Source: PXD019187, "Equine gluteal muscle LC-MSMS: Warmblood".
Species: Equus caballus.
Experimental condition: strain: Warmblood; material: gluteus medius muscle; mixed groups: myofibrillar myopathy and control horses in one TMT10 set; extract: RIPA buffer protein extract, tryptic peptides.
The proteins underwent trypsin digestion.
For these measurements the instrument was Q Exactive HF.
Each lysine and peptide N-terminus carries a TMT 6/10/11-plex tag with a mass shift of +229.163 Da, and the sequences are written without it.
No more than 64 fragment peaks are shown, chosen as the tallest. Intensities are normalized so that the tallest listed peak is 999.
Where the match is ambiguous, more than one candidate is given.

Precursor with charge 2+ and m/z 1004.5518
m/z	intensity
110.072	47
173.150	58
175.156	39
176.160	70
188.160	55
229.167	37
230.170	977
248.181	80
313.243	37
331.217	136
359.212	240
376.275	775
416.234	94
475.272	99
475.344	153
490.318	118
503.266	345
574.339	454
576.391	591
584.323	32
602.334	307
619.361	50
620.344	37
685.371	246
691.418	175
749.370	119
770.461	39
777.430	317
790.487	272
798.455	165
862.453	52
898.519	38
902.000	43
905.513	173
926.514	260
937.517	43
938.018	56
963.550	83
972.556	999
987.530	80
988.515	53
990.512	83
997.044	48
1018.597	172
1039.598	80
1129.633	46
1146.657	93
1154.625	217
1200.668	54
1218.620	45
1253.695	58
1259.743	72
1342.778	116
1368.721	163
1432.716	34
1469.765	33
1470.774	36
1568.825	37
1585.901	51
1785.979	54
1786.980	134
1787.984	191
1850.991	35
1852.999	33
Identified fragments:
972.556: p-CH4SO(2+)
230.170: cleaved tag
376.275: y1
576.391: y3
574.339: a4
503.266: b3
602.334: b4
790.487: y5
926.514: b7-CH4SO
685.371: b5-CH4SO
359.212: b1
1154.625: b9-CH4SO
691.418: y4
905.513: y6
1018.597: y7
798.455: b6-CH4SO
1368.721: b11-CH4SO
475.344: y2
331.217: a1
749.370: b5
1342.778: y10-CH4SO
475.272: a3
416.234: b2
1146.657: y8
990.512: b7
1039.598: b8-CH4SO
1259.743: y9
1253.695: b10-CH4SO
862.453: b6
1585.901: y13-CH4SO
1129.633: y8-NH3
1218.620: b9
1470.774: b12-CH4SO+i
1432.716: b11
1469.765: b12-CH4SO
584.323: b4-H2O
Shortlist:
  EGSVM[+15.9949]LQIDVDTVK [high]
Modified residues: oxidation on M5; Molecular formula: C81[13C]8H152N18[15N]2O29S; Theoretical neutral mass: 2007.0964 Da; Mass error: -3.7 ppm; Intensity explained: 80%; Backbone bonds with an ion: 13 of 13; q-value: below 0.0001; Neutral mass: 2007.089 Da